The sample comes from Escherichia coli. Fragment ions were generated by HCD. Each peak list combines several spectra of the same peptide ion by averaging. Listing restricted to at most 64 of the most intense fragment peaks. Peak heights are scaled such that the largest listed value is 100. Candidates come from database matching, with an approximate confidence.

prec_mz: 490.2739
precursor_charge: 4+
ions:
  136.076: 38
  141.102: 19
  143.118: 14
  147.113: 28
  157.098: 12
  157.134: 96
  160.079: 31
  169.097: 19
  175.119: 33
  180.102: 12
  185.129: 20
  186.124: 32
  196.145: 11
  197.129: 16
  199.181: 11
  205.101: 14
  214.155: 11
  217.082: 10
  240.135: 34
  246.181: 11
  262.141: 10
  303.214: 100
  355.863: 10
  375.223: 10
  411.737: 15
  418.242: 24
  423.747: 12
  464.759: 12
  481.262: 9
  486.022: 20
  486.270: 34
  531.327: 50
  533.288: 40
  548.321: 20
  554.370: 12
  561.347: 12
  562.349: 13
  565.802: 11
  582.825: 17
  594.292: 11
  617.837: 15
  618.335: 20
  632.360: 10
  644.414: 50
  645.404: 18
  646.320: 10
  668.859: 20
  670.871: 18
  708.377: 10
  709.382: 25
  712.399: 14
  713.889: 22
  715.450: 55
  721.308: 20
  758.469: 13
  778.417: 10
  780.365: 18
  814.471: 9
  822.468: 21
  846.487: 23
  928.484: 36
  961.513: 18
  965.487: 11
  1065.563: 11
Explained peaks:
175.119: y1 +R
303.214: y2 +K
418.242: y3 +D
531.327: y4 +I
644.414: y5 +I
715.450: y6 +A
846.487: y7 +M
423.747: y7++
961.513: y8 +D
481.262: y8++
646.320: y11++ +NDT
554.370: b5
214.155: a2
486.022: parent-NH3++++
486.270: parent-NH3++++ isotope
Rank 1: (cam)-AIAKLLNDTDMAIIDKR
Estimated confidence: more likely than not
Also possible: AIAK(cam)LLNDTDMAIIDKR [less likely]
From protein: Ribose-phosphate pyrophosphokinase (prs, P0A717) | Protein positions: 179-195